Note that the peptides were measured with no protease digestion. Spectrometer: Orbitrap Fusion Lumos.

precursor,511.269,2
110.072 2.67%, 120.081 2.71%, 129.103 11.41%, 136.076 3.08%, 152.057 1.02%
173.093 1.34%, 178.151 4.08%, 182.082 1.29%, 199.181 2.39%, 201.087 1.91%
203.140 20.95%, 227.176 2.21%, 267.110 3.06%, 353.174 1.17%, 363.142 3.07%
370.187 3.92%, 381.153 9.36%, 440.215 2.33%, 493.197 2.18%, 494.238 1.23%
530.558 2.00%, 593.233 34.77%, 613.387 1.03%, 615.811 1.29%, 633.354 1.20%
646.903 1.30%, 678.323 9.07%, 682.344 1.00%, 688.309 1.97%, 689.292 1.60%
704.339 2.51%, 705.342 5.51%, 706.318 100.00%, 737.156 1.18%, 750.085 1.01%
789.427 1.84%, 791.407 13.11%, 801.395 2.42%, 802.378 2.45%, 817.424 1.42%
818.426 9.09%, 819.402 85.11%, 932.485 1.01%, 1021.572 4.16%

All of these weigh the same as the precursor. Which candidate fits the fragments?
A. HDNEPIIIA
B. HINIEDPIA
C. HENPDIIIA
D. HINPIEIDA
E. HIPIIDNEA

Candidate C, HENPDIIIA. Matches (b and y ions) = 5 for A, 3 for B, 7 for C, 1 for D and 1 for E.

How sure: near certain
Peak labels: 110.072 imm(H), 199.181 int II-CO, 203.140 y2, 227.176 int II, 267.110 b2, 363.142 b3-H2O, 381.153 b3, 440.215 int NPDI, 593.233 b5, 678.323 a6, 688.309 b6-H2O, 689.292 b6-NH3, 706.318 b6, 791.407 a7, 801.395 b7-H2O, 802.378 b7-NH3, 819.402 b7, 932.485 b8